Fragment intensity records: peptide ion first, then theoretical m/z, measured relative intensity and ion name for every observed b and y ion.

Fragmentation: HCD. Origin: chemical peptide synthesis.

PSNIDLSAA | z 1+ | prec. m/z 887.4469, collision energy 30
185.092|70 = b2
299.135|740 = b3
412.219|360 = b4
527.246|1000 = b5
640.330|220 = b6
727.362|140 = b7
798.399|80 = b8

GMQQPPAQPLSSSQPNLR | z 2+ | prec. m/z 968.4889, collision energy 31
175.119|70 = y1
189.069|80 = b2
317.128|120 = b3
445.186|70 = b4
499.299|190 = y4
542.239|40 = b5
549.799|30 = y10^2+
697.873|40 = y13^2+
710.329|30 = b7
714.389|40 = y6
746.399|1000 = y14^2+
801.421|100 = y7
838.388|90 = b8
888.453|80 = y8
1001.537|20 = y9
1098.590|580 = y10
1226.649|80 = y11
1297.686|30 = y12
1309.620|20 = b13
1394.739|160 = y13
1491.791|480 = y14

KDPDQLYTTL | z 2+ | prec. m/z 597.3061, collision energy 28
132.102|340 = y1
233.150|1000 = y2
244.129|150 = b2
292.637|20 = b5^2+
334.197|210 = y3
349.179|50 = b6^2+
430.711|80 = b7^2+
456.209|60 = b4
481.235|130 = b8^2+
497.261|70 = y4
531.759|40 = b9^2+
584.267|170 = b5
610.345|20 = y5
697.352|530 = b6
860.415|490 = b7
950.483|30 = y8
961.463|420 = b8
1062.510|200 = b9

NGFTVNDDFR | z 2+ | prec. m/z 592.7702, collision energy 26
172.072|240 = b2
175.119|50 = y1
319.140|450 = b3
322.187|210 = y2
420.188|70 = b4
433.704|40 = y7^2+
437.214|60 = y3
507.238|60 = y8^2+
552.241|90 = y4
666.284|500 = y5
765.353|480 = y6
866.400|1000 = y7
1013.469|140 = y8
1070.490|40 = y9

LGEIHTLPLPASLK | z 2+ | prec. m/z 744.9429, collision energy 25
147.113|130 = y1
171.113|10 = b2
260.197|100 = y2
300.155|310 = b3
347.229|120 = y3
413.239|100 = b4
515.319|470 = y5
536.313|20 = b10^2+
538.827|730 = y10^2+
550.298|430 = b5
571.832|60 = b11^2+
595.369|250 = y11^2+
615.348|50 = b12^2+
628.403|40 = y6
651.346|350 = b6
659.890|90 = y12^2+
688.401|170 = y13^2+
725.456|1000 = y7
764.430|550 = b7
838.540|470 = y8
861.483|20 = b8
939.587|760 = y9
974.567|370 = b9
1076.646|490 = y10
1142.657|80 = b11
1229.689|80 = b12
1342.773|90 = b13

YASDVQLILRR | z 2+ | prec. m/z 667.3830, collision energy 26
175.119|270 = y1
235.108|90 = b2
322.140|20 = b3
331.220|20 = y2
399.769|30 = y6^2+
437.167|60 = b4
444.304|30 = y3
449.303|1000 = y7^2+
506.817|40 = y8^2+
536.235|50 = b5
550.333|100 = y9^2+
557.388|20 = y4
585.851|50 = y10^2+
664.294|30 = b6
670.472|30 = y5
777.378|30 = b7
798.531|30 = y6
890.462|20 = b8
1159.647|170 = b10

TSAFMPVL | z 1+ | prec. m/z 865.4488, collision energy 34
189.087|20 = b2
231.170|100 = y2
260.124|370 = b3
328.223|1000 = y3
407.193|290 = b4
459.264|190 = y4
538.233|80 = b5
635.286|20 = b6

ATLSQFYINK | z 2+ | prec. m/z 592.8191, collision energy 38
147.113|240 = y1
173.092|420 = b2
261.156|1000 = y2
286.176|20 = b3
373.208|50 = b4
374.240|530 = y3
537.303|450 = y4
648.335|20 = b6
684.372|410 = y5
812.430|130 = y6
899.462|610 = y7
1012.546|130 = y8

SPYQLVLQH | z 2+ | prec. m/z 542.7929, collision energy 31
156.077|1000 = y1
185.092|500 = b2
284.135|220 = y2
348.155|240 = b3
369.219|30 = y6^2+
397.219|490 = y3
450.751|80 = y7^2+
476.214|290 = b4
496.288|430 = y4
499.277|540 = y8^2+
589.298|180 = b5
609.372|600 = y5
688.366|170 = b6
737.430|290 = y6
801.451|70 = b7
900.494|350 = y7
929.509|30 = b8

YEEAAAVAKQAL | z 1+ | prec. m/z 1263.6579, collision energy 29
132.102|20 = y1
293.113|120 = b2
331.198|110 = y3
422.156|160 = b3
459.293|660 = y4
493.193|230 = b4
530.330|730 = y5
564.230|340 = b5
629.398|260 = y6
635.267|940 = b6
700.435|210 = y7
734.336|680 = b7
771.472|110 = y8
805.373|380 = b8
842.509|80 = y9
933.468|170 = b9
971.552|80 = y10
1061.526|1000 = b10
1100.595|20 = y11
1132.563|680 = b11

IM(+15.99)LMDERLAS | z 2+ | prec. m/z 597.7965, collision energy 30
106.050|20 = y1
177.087|20 = y2
261.127|490 = b2
374.211|180 = b3
446.272|50 = y4
453.215|70 = b7^2+
505.251|10 = b4
509.757|90 = b8^2+
541.254|80 = y9^2+
545.275|50 = b9^2+
575.315|250 = y5
690.342|240 = y6
821.382|430 = y7
905.422|20 = b7
934.466|1000 = y8
1018.506|30 = b8
1081.502|110 = y9

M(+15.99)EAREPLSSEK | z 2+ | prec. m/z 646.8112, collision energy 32
147.113|870 = y1
276.155|320 = y2
277.085|120 = b2
348.122|50 = b3
363.187|490 = y3
365.663|70 = b6^2+
422.205|120 = b7^2+
450.219|520 = y4
465.721|120 = b8^2+
504.223|100 = b4
508.772|1000 = y9^2+
573.293|60 = y10^2+
573.758|20 = b10^2+
633.266|380 = b5
660.356|400 = y6
730.319|20 = b6
789.399|90 = y7
843.403|500 = b7
930.435|390 = b8
945.500|60 = y8
1016.537|140 = y9
1017.467|350 = b9
1146.510|630 = b10

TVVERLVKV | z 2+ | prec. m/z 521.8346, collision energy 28
118.086|35 = y1
201.123|588 = b2
246.181|377 = y2
300.192|59 = b3
345.250|35 = y3
349.713|24 = b6^2+
372.242|24 = y6^2+
421.777|259 = y7^2+
463.295|59 = b8^2+
471.311|106 = y8^2+
585.336|59 = b5
614.435|71 = y5
698.420|129 = b6
743.477|247 = y6
797.488|717 = b7
842.546|1000 = y7
925.583|71 = b8
941.614|24 = y8